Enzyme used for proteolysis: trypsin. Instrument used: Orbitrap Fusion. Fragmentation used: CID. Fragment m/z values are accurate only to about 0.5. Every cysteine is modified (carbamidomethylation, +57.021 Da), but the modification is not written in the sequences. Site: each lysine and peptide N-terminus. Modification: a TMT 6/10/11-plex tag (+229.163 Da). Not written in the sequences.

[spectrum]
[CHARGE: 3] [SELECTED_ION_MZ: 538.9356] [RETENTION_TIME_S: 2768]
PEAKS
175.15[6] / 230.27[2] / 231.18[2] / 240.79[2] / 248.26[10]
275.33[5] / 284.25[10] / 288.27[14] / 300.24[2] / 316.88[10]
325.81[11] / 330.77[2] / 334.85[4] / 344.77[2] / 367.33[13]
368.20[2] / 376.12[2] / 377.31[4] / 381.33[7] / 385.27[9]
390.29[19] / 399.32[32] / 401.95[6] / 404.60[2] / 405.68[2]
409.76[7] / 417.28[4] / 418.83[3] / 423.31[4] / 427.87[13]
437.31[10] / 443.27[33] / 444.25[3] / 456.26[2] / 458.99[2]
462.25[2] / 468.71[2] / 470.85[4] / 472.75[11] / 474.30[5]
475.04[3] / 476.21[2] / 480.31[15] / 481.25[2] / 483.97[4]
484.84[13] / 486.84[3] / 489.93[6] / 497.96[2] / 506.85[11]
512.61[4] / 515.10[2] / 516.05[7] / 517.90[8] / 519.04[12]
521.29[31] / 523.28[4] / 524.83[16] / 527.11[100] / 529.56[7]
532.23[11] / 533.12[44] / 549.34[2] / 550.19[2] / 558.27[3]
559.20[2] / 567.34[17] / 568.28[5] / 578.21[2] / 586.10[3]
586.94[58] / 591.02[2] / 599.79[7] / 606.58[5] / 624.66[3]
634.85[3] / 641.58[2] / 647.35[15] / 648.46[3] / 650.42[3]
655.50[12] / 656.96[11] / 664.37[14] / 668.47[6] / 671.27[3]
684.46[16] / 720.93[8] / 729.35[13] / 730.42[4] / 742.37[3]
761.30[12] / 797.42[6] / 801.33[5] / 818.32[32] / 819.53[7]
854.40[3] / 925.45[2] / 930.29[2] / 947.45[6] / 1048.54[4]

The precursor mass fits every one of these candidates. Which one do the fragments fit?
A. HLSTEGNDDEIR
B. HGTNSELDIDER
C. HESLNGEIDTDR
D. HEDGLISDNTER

Choice A, HLSTEGNDDEIR.

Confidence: 99%
Annotated peaks: y(1) = 175.15, y(2) = 288.27, y(3) = 417.28, y(4) = 532.23, y(5) = 647.35, y(6) = 761.30, y(6)^2 = 381.33, y(7) = 818.32, y(7)^2 = 409.76, y(8) = 947.45, y(8)^2 = 474.30, y(9) = 1048.54, y(9)^2 = 524.83, b(1) = 367.33, b(2) = 480.31, b(3) = 567.34, b(3)^2 = 284.25, b(4) = 668.47, b(5) = 797.42, b(5)^2 = 399.32, b(6) = 854.40, b(6)^2 = 427.87, b(7)^2 = 484.84, b(9)^2 = 599.79, b(10)^2 = 664.37, b(11)^2 = 720.93, b(3)-18 = 549.34, b(4)-18 = 650.42, b(10)-18^2 = 655.50, parent-18^3 = 533.12, b(1) M+1 = 368.20, b(2) M+1 = 481.25, y(5) M+1 = 648.46